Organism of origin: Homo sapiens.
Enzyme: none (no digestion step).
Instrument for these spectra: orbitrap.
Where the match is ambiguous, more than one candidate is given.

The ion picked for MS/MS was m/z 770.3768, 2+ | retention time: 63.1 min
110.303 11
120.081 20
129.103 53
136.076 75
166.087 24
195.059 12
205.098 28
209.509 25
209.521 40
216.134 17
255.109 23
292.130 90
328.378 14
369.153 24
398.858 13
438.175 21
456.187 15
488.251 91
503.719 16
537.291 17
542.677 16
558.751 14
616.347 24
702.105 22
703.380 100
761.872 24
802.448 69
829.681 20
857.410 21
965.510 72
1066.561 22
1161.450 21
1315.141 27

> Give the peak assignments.
y6 at 703.380; y4 at 488.251; y2 at 292.130; imm(Y) at 136.076; y8 at 965.510; y7 at 802.448; y1 at 205.098; b6-18 at 369.153; y5 at 616.347; precursor-17(2+) at 761.872; b4-18 at 255.109; y9 at 1066.561; int SK at 216.134; b7-18 at 456.187

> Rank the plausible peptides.
GGTGGGSTYVSKPVSW
Confidence in the match: 99%